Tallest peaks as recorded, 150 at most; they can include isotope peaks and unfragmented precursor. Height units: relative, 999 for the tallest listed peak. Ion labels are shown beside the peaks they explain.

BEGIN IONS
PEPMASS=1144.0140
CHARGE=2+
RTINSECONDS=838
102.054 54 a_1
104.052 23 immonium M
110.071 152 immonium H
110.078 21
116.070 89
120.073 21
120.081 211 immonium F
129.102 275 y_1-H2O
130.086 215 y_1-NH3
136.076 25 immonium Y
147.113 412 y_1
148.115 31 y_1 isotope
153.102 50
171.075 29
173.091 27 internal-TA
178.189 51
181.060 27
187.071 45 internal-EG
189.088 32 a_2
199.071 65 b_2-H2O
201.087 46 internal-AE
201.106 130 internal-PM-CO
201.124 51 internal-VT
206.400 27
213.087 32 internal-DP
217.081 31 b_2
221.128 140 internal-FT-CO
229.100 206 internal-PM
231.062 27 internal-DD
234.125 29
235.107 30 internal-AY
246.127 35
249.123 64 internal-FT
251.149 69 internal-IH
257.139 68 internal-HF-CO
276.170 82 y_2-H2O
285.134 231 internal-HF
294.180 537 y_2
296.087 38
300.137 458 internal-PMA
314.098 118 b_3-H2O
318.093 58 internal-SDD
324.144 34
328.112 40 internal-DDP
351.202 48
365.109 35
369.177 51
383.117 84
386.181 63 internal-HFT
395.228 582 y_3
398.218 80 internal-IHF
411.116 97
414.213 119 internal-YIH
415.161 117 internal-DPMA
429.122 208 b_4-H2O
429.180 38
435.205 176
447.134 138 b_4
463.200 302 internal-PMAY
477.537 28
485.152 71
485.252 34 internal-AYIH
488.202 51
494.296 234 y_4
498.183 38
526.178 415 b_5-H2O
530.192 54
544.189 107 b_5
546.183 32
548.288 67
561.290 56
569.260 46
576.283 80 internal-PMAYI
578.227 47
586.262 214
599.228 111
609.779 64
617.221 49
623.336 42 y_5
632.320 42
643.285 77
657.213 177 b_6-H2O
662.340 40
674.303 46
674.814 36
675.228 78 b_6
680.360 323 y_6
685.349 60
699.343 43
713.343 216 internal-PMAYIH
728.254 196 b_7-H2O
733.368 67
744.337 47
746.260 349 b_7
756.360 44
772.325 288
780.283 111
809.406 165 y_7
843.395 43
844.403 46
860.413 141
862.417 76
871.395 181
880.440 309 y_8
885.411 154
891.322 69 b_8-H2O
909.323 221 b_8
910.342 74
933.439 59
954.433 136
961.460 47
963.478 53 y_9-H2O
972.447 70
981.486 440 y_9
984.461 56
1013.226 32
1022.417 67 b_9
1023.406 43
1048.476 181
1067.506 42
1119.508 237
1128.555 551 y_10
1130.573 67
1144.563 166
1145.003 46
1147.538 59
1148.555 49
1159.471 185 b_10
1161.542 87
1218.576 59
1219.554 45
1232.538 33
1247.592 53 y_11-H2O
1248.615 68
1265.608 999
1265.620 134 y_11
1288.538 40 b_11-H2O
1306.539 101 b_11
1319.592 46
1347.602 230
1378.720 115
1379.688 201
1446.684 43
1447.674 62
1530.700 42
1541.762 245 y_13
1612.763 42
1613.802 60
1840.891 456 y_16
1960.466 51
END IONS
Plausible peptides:
#1 ESDDPMAYIHFTAEGEVTFK - 99%
Molecular formula: C102H147N23O35S; Calculated monoisotopic mass: 2286.0151 Da; Mass error: -0.7 ppm; Share of listed intensity explained: 61%; Bonds covered: 17 of 19; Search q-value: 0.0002; Order not shown by the fragments: E1-S2

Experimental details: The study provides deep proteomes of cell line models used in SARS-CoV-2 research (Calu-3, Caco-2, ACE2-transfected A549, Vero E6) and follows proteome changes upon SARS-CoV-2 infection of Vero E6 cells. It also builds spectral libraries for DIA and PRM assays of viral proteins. Enzyme: trypsin. Which instrument? Orbitrap Fusion Lumos.